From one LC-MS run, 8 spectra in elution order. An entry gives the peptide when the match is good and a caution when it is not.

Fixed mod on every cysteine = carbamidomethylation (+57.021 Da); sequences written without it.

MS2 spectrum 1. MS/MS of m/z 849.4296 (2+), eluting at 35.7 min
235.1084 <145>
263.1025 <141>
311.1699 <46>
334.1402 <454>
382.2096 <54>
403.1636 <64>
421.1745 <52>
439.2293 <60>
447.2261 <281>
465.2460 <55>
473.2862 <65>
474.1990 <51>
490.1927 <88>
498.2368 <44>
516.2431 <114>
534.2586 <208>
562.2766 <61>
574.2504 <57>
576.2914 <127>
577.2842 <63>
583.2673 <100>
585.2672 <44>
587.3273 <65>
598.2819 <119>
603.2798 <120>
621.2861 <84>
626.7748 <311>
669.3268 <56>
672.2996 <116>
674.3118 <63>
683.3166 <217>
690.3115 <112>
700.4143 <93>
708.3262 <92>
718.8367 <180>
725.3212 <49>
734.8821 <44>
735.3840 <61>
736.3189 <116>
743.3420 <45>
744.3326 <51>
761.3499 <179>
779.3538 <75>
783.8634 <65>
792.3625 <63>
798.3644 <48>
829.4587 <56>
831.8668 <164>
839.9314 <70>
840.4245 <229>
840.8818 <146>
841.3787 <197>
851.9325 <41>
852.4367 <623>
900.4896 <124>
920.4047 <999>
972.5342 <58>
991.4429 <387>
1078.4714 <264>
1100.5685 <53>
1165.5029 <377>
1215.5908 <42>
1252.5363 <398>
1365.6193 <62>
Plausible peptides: none found

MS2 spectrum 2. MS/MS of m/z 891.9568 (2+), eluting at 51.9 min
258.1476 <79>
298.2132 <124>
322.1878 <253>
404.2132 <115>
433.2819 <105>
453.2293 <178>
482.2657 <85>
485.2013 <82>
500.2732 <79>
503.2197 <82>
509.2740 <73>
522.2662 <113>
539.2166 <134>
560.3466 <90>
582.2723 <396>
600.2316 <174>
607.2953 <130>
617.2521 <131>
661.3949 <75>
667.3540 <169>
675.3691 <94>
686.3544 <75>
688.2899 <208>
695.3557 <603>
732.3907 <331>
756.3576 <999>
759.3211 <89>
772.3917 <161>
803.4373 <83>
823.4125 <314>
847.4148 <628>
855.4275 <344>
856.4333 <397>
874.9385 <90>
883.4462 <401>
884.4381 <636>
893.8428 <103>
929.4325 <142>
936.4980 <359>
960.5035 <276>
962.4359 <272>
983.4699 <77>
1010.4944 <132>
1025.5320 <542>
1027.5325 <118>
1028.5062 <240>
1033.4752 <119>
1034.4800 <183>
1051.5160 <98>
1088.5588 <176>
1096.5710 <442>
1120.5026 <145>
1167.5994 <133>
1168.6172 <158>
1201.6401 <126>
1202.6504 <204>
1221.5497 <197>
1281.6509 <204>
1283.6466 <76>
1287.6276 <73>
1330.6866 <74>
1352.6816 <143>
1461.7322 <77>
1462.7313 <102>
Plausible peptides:
1. AHLMEIQLN(deam)GGTIEQK: 99%
Peak annotations: 258.1476 [y2-NH3] | 322.1878 [b3] | 404.2132 [y3] | 453.2293 [b4] | 500.2732 [y4-NH3] | 582.2723 [b5] | 675.3691 [y6] | 695.3557 [b6] | 732.3907 [y7] | 823.4125 [b7] | 847.4148 [y8] | 856.4333 [y15^2] | 883.4462 [precursor-NH3^2] | 936.4980 [b8] | 960.5035 [y9] | 1051.5160 [b9] | 1088.5588 [y10] | 1201.6401 [y11] | 1330.6866 [y12] | 1461.7322 [y13] | 1462.7313 [y13 13C]

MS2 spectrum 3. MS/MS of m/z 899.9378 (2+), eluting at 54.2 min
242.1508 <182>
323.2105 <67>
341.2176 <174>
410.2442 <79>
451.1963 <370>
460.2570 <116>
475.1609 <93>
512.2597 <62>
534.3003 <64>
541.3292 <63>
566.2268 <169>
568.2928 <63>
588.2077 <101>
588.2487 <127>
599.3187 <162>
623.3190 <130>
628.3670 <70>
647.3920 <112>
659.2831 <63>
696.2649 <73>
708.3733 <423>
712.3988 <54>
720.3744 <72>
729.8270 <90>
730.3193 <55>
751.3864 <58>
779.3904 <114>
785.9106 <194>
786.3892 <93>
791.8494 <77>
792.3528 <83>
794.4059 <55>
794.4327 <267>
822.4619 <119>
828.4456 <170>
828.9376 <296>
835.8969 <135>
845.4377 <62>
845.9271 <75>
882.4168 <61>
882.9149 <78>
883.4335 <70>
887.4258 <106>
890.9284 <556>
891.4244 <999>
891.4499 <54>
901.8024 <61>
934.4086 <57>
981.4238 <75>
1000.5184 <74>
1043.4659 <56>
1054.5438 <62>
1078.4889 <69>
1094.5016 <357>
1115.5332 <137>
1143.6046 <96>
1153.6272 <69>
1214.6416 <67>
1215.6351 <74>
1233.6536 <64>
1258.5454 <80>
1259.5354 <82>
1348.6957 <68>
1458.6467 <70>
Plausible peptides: none found

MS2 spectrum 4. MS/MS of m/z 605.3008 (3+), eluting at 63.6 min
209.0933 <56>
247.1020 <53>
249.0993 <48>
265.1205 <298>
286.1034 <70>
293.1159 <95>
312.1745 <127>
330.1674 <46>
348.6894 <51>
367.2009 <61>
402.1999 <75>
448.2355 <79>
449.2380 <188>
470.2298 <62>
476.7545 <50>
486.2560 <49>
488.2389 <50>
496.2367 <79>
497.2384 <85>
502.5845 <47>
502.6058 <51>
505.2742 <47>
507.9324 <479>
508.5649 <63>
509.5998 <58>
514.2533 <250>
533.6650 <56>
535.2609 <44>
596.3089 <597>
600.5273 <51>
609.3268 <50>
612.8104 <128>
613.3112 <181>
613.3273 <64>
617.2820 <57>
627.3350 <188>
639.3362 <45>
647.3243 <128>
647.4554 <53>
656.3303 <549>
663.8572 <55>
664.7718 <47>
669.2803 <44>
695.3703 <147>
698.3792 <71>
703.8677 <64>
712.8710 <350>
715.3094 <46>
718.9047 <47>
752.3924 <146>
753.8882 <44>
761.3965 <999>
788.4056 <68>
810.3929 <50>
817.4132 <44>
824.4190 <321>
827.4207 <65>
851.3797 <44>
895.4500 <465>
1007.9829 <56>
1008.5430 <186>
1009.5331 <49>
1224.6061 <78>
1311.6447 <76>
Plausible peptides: unassigned

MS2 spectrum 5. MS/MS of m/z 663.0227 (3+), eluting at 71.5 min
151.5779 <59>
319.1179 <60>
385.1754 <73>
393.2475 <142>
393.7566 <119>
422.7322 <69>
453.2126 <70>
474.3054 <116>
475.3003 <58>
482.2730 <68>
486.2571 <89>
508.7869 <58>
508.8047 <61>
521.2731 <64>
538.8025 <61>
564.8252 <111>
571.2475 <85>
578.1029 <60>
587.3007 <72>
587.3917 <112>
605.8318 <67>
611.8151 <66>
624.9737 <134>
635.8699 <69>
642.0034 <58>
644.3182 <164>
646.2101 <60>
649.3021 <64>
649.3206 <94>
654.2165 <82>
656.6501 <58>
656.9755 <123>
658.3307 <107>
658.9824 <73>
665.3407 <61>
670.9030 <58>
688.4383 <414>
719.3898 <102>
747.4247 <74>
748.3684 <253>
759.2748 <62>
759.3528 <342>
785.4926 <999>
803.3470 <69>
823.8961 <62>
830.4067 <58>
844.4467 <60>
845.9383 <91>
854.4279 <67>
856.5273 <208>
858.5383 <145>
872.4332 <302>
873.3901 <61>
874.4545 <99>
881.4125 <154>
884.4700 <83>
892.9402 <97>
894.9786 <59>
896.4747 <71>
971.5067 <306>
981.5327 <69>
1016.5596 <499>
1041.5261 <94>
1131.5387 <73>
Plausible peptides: unidentified

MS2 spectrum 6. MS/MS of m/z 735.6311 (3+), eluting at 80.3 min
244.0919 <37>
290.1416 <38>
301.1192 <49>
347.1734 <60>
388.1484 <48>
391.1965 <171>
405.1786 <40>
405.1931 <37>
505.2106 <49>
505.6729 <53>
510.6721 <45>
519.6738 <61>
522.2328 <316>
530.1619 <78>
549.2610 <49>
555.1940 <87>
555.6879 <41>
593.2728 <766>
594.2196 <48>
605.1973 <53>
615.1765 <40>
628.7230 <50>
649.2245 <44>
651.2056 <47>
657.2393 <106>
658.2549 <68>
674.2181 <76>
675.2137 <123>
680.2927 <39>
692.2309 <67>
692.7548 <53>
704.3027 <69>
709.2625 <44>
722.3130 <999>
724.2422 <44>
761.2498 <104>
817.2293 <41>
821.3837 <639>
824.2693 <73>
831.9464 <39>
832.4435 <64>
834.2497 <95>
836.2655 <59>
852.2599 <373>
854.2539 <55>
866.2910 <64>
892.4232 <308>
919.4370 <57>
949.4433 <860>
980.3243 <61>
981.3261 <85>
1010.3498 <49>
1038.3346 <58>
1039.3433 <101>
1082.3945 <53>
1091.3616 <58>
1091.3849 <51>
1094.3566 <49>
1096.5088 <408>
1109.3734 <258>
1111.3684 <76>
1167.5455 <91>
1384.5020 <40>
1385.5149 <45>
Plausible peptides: no reliable match

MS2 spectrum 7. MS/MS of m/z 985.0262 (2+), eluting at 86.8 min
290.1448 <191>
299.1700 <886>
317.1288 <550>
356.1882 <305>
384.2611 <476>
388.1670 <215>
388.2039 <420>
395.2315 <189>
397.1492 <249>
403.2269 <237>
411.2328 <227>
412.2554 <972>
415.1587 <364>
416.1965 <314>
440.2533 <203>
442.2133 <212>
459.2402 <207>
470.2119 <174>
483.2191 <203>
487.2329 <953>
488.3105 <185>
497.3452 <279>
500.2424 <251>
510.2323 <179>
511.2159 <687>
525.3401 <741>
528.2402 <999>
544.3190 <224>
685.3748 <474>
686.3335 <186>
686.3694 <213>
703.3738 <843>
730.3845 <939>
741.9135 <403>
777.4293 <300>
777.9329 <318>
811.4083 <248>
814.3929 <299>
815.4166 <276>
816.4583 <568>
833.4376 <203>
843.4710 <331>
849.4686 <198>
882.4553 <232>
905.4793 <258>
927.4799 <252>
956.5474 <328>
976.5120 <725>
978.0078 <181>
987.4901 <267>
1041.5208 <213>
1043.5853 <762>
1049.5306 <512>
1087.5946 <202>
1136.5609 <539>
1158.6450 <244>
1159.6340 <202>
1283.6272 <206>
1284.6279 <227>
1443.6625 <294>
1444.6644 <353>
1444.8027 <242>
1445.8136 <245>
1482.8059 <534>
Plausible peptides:
1. MGQVAPNLAMLIGEQVGAR(me): 45%
2. MGQVAPNLAMLIGE(me)QVGAR: 40%
The fragments leave the site open.
Peak annotations (best match): 299.1700 [int. QVA] | 317.1288 [b3] | 388.2039 [a4] | 416.1965 [b4] | 459.2402 [a5] | 470.2119 [b5-NH3] | 487.2329 [b5] | 544.3190 [y5] | 730.3845 [y7] | 741.9135 [y14^2] | 777.4293 [y15^2] | 777.9329 [y15^2 13C] | 811.4083 [b8] | 843.4710 [y8] | 882.4553 [b9] | 956.5474 [y9] | 976.5120 [precursor-NH3^2] | 1087.5946 [y10] | 1158.6450 [y11] | 1482.8059 [y14]

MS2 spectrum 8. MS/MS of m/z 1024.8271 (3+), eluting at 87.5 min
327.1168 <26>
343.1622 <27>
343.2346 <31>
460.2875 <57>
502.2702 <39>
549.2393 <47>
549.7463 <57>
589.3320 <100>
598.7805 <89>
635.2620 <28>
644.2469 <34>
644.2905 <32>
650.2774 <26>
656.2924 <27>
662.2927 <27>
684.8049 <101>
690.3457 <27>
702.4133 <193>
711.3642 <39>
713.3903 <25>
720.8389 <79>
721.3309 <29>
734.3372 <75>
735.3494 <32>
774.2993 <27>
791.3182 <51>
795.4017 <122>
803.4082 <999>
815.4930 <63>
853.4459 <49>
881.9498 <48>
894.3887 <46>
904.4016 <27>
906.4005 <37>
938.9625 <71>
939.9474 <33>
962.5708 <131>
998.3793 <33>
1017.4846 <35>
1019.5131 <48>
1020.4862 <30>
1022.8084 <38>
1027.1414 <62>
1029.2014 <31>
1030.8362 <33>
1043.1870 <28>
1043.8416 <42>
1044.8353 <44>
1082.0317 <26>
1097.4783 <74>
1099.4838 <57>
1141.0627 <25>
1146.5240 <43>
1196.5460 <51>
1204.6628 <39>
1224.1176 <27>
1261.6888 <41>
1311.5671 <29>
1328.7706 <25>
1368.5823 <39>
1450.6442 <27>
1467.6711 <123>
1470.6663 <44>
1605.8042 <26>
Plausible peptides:
1. VASIMCSYNAVN(deam)GVPSCGNKFILETIAR: 85%
Peak annotations: 343.1622 [int. AVN(deam)G] | 460.2875 [y4] | 502.2702 [b5] | 589.3320 [y5] | 644.2905 [b6-H2O] | 662.2927 [b6] | 702.4133 [y6] | 815.4930 [y7] | 894.3887 [b8-H2O] | 962.5708 [y8] | 1097.4783 [b10] | 1196.5460 [b11] | 1311.5671 [b12] | 1368.5823 [b13] | 1450.6442 [b14-NH3] | 1467.6711 [b14]

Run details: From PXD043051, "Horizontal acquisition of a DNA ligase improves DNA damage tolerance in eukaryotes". The material is from Adineta vaga. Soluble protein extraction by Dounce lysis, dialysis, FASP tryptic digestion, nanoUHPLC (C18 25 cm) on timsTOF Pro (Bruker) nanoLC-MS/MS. Recorded for this sample: material: whole animal soluble protein extract. Cleavage enzyme: trypsin. For these measurements the instrument was timsTOF Pro.